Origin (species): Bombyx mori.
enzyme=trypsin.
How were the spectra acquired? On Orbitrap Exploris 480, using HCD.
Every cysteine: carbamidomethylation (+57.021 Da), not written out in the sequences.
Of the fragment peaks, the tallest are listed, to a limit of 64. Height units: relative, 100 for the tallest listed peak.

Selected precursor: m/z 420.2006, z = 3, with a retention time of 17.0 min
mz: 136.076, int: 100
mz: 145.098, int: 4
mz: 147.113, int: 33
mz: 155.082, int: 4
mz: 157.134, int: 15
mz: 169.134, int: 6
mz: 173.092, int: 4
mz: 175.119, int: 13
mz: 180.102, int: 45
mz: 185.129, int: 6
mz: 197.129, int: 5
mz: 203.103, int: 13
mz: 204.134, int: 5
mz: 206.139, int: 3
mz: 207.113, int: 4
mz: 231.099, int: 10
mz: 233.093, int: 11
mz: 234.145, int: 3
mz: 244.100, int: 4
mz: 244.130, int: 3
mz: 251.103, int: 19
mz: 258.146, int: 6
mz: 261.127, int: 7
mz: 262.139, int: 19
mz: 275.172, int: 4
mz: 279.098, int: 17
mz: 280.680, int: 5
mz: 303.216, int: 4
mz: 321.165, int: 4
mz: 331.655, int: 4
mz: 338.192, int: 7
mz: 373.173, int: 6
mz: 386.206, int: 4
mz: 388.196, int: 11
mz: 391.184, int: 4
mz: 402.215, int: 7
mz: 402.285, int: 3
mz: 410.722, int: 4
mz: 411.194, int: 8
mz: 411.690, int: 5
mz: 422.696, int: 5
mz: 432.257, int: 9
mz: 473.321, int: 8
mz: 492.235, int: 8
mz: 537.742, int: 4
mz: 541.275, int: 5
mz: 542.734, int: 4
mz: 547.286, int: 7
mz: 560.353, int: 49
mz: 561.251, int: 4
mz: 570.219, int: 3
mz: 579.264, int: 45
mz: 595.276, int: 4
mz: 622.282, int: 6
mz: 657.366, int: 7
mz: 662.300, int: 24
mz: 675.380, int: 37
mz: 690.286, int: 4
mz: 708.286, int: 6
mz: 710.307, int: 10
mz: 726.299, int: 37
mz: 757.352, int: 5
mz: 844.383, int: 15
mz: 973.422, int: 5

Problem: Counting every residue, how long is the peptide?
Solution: 11 residues long.

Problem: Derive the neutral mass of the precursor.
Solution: Taking the proton mass 1.00728 off the m/z and then multiplying by 3 gives 1257.580 Da.

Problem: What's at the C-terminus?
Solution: That is lysine (K).

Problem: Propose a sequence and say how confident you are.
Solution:
1) LATESSEHEQK [0.99]

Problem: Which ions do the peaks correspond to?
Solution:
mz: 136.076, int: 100 [n/a]
mz: 145.098, int: 4 [n/a]
mz: 147.113, int: 33 [y1]
mz: 155.082, int: 4 [n/a]
mz: 157.134, int: 15 [a2]
mz: 169.134, int: 6 [n/a]
mz: 173.092, int: 4 [n/a]
mz: 175.119, int: 13 [n/a]
mz: 180.102, int: 45 [n/a]
mz: 185.129, int: 6 [b2]
mz: 197.129, int: 5 [n/a]
mz: 203.103, int: 13 [n/a]
mz: 204.134, int: 5 [n/a]
mz: 206.139, int: 3 [n/a]
mz: 207.113, int: 4 [n/a]
mz: 231.099, int: 10 [n/a]
mz: 233.093, int: 11 [n/a]
mz: 234.145, int: 3 [n/a]
mz: 244.100, int: 4 [n/a]
mz: 244.130, int: 3 [n/a]
mz: 251.103, int: 19 [n/a]
mz: 258.146, int: 6 [y2-NH3]
mz: 261.127, int: 7 [n/a]
mz: 262.139, int: 19 [y4-H2O(2+)]
mz: 275.172, int: 4 [y2]
mz: 279.098, int: 17 [n/a]
mz: 280.680, int: 5 [n/a]
mz: 303.216, int: 4 [n/a]
mz: 321.165, int: 4 [n/a]
mz: 331.655, int: 4 [n/a]
mz: 338.192, int: 7 [n/a]
mz: 373.173, int: 6 [n/a]
mz: 386.206, int: 4 [y3-H2O]
mz: 388.196, int: 11 [n/a]
mz: 391.184, int: 4 [n/a]
mz: 402.215, int: 7 [n/a]
mz: 402.285, int: 3 [n/a]
mz: 410.722, int: 4 [n/a]
mz: 411.194, int: 8 [n/a]
mz: 411.690, int: 5 [n/a]
mz: 422.696, int: 5 [y7(2+)]
mz: 432.257, int: 9 [n/a]
mz: 473.321, int: 8 [n/a]
mz: 492.235, int: 8 [n/a]
mz: 537.742, int: 4 [y9(2+)]
mz: 541.275, int: 5 [y4]
mz: 542.734, int: 4 [n/a]
mz: 547.286, int: 7 [n/a]
mz: 560.353, int: 49 [n/a]
mz: 561.251, int: 4 [n/a]
mz: 570.219, int: 3 [n/a]
mz: 579.264, int: 45 [n/a]
mz: 595.276, int: 4 [n/a]
mz: 622.282, int: 6 [n/a]
mz: 657.366, int: 7 [n/a]
mz: 662.300, int: 24 [n/a]
mz: 675.380, int: 37 [n/a]
mz: 690.286, int: 4 [n/a]
mz: 708.286, int: 6 [n/a]
mz: 710.307, int: 10 [n/a]
mz: 726.299, int: 37 [n/a]
mz: 757.352, int: 5 [y6]
mz: 844.383, int: 15 [y7]
mz: 973.422, int: 5 [y8]

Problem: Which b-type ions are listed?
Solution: b2.

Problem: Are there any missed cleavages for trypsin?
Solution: Count: 0.

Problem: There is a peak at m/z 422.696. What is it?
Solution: It is y7(2+) at m/z 422.696: the last 7 residues (SSEHEQK), charge 2+.